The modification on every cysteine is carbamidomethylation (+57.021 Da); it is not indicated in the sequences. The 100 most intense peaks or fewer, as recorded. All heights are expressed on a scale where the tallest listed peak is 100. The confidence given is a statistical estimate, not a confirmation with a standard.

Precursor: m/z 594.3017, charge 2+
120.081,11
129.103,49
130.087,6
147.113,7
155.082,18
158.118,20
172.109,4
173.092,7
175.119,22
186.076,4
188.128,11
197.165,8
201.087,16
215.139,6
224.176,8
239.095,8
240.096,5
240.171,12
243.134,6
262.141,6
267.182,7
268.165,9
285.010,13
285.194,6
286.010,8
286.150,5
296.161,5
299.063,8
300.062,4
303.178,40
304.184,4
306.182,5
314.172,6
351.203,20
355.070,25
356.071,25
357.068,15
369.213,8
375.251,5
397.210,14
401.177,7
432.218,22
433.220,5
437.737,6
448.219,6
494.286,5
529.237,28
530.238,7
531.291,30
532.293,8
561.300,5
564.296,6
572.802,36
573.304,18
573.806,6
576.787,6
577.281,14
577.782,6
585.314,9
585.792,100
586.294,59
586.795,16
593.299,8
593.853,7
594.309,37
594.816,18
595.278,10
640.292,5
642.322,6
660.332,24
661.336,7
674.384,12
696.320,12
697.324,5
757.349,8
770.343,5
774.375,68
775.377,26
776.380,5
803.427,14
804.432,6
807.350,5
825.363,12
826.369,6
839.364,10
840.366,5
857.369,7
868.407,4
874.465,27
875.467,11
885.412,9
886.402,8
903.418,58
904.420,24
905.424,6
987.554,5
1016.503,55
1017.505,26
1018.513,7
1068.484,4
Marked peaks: [(175.119, "y1 +R"), (303.178, "y2 +Q"), (432.218, "y3 +E"), (531.291, "y4 +V"), (660.332, "y5 +E"), (774.375, "y6 +N"), (903.418, "y7 +E"), (1016.503, "y8 +L"), (172.109, "b1 +[Carbamyl]-K"), (285.194, "b2 +L"), (286.150, "y2-NH3"), (642.322, "y5-H2O"), (757.349, "y6-NH3"), (885.412, "y7-H2O"), (267.182, "b2-H2O"), (268.165, "b2-NH3"), (397.210, "b3-NH3"), (640.292, "b5-NH3"), (868.407, "b7-NH3"), (585.792, "precursor-NH3++"), (594.309, "precursor++"), (215.139, "internal LE-CO"), (243.134, "internal LE"), (304.184, "y2 M+1"), (433.220, "y3 M+1"), (532.293, "y4 M+1"), (586.294, "precursor-NH3++ M+1"), (586.795, "precursor-NH3++ M+2"), (594.816, "precursor++ M+1"), (661.336, "y5 M+1"), (775.377, "y6 M+1"), (776.380, "y6 M+2"), (904.420, "y7 M+1"), (905.424, "y7 M+2"), (1017.505, "y8 M+1"), (1018.513, "y8 M+2")]
Interpretation: [Carbamyl]-KLENEVEQR
Confidence in the match: 99%
PTMs: carbamylation on the N-terminus
Elemental formula: C48H82N16O19
Monoisotopic mass: 1186.5942 Da
Precursor error: -4.5 ppm
Protein match: Nucleoprotein TPR (TPR, P12270)
Protein positions: 854-862
Protein's organism: Homo sapiens
Neutral mass: 1186.589 Da
Order not shown by the fragments: none
Looks chimeric with: RDEQPSGSVETGFEDK (3+, m/z 594.27): y1 147.113, y2 262.141, b3 401.177, b4 529.237, y6 696.320, b7 770.343, y7 825.363, y10 1068.484

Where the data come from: Taxonomy: Homo sapiens. Sample conditions: run type: fraction series; strain: HEK293; material: cells; dose: 250 µg peptide; fraction: 02. The peptides come from proteins digested with trypsin. MS2 fragmentation method: HCD.